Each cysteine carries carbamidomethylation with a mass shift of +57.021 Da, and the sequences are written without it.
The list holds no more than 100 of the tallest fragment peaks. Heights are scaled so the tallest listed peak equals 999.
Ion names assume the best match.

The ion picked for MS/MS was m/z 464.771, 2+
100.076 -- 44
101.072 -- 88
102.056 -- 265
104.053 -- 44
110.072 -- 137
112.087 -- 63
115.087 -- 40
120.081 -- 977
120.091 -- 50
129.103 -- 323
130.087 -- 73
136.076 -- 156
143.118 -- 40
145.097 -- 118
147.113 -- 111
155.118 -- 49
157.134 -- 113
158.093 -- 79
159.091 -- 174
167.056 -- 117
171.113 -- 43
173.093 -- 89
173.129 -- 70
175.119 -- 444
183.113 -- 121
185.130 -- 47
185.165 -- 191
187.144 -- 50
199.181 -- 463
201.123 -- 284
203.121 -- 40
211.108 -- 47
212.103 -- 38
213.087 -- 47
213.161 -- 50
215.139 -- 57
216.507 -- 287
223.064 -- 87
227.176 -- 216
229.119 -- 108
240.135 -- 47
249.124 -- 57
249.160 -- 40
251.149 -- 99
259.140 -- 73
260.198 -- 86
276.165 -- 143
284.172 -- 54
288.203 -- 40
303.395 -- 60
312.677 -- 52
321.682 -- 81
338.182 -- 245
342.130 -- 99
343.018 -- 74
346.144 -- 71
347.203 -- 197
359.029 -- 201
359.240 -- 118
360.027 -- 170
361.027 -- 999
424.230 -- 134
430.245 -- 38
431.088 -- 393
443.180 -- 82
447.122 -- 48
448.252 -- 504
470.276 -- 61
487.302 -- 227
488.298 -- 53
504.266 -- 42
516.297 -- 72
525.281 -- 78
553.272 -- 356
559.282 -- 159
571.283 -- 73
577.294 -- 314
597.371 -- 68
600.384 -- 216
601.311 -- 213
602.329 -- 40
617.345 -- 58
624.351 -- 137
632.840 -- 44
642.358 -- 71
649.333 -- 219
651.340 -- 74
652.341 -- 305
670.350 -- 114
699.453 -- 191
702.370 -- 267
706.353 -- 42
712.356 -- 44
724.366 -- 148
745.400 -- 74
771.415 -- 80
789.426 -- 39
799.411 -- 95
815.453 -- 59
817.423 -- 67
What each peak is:
147.11 → y(1) +K
260.20 → y(2) +I
504.27 → y(4) +DE
702.37 → y(6) +TP
815.45 → y(7) +L
227.18 → b(2) +LL
129.10 → y(1)-H2O
130.09 → y(1)-NH3
651.34 → b(6)-H2O
199.18 → a(2)
102.06 → immonium E
Likeliest peptide: LLTPDEIK
Certainty: 0.90
Other candidates: none
Mods: none
Molecular formula: C42H73N9O14
Share of listed intensity explained: 14%
Bonds covered: 5 of 7
Residues whose order the peaks leave open: T3-P4, D5-E6

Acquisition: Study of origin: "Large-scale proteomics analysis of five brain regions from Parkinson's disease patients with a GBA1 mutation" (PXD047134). Species of origin: Homo sapiens. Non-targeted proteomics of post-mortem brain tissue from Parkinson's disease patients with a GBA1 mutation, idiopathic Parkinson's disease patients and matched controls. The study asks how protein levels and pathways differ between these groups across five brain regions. Conditions of this sample: material: brain tissue; clinical group: idiopathic Parkinson's disease. Proteins were digested with trypsin. The peptide ions were fragmented by HCD; the mass spectrometer was Q Exactive HF.